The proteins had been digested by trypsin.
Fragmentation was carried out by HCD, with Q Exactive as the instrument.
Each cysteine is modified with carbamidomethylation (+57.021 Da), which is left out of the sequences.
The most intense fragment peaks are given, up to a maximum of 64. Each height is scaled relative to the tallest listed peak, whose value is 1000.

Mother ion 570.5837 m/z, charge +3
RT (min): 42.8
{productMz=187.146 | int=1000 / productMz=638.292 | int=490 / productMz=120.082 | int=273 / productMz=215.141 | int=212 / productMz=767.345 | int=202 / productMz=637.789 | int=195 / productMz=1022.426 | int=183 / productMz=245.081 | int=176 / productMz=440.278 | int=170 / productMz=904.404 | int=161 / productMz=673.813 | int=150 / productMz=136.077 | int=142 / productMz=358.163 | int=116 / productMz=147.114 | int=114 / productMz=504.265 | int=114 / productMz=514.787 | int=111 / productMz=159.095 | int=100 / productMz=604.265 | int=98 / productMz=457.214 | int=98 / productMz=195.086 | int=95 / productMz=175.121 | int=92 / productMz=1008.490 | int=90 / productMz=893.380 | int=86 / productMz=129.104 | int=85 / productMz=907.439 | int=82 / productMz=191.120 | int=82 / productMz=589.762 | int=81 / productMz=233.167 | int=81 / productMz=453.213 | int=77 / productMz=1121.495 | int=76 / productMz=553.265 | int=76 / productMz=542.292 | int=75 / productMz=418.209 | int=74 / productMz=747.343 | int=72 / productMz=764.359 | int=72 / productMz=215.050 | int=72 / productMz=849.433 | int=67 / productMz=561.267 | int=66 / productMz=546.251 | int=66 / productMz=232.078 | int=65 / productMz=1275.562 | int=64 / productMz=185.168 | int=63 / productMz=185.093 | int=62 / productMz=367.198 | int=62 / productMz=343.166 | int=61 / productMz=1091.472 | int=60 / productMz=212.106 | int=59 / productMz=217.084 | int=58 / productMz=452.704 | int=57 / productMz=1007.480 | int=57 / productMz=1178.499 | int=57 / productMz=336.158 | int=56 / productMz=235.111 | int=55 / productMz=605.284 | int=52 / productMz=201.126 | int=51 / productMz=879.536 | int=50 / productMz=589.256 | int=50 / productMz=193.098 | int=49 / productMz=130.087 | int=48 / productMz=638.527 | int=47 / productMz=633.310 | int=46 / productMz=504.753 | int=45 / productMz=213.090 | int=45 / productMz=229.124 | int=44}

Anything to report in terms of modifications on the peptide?
The answer is no.

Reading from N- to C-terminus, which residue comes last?
K, that is, lysine.

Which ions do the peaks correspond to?
129.104 y1-H2O
130.087 y1-NH3
136.077 immonium Y
147.114 y1
232.078 b2
367.198 y3
504.265 y4
633.310 y5
673.813 y11-NH3++
764.359 y6
893.380 y7
1022.426 y8
1121.495 y9

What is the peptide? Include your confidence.
1. ACDELVEEMEHYGK	near certain

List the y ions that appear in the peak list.
y1, y3, y4, y5, y6, y7, y8 and y9.